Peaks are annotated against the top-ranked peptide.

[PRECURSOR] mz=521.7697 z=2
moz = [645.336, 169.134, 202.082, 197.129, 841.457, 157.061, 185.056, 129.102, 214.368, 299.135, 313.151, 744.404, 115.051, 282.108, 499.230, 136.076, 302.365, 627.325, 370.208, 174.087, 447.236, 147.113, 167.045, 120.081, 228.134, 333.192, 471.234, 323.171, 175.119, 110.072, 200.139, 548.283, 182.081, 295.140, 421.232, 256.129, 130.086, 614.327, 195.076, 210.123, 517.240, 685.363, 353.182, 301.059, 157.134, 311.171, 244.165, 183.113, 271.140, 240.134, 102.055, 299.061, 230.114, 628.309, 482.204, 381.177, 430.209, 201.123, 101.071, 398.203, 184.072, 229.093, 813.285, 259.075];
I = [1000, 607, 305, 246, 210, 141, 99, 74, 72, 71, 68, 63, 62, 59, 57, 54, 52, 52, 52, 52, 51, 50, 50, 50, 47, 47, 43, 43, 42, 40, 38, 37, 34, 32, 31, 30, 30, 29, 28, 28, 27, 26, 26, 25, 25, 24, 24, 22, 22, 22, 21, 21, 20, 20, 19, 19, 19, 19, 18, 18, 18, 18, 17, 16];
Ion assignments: 129.10 is y1-H2O; 130.09 is y1-NH3; 147.11 is y1; 169.13 is internal PV-CO; 174.09 is a2; 184.07 is b2-H2O; 185.06 is b2-NH3; 197.13 is internal PV; 202.08 is b2; 271.14 is a3; 282.11 is b3-NH3; 295.14 is internal PTN-H2O; 299.14 is b3; 311.17 is internal NPV; 313.15 is internal PTN; 323.17 is y5 2+; 333.19 is y2; 370.21 is a4; 381.18 is b4-NH3; 398.20 is b4; 421.23 is y7 2+; 430.21 is y3-NH3; 447.24 is y3; 499.23 is internal PTNW; 548.28 is y4; 627.33 is y5-H2O; 628.31 is y5-NH3; 645.34 is y5; 744.40 is y6; 841.46 is y7
Peptide matches:
  SNPVPTNWK | 99%
Mods: none | Elemental formula: C47H71N13O14 | Matched intensity: 74% | Backbone bonds with an ion: 7 of 8 | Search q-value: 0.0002

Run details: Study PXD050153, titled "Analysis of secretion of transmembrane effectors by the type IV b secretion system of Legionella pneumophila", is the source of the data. Organism of origin: Legionella pneumophila. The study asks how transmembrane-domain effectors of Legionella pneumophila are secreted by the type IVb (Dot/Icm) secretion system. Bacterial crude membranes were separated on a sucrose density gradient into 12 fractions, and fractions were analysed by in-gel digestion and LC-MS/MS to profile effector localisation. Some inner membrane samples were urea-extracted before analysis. The protease here was trypsin. Spectra were acquired by HCD fragmentation; the instrument was Q Exactive.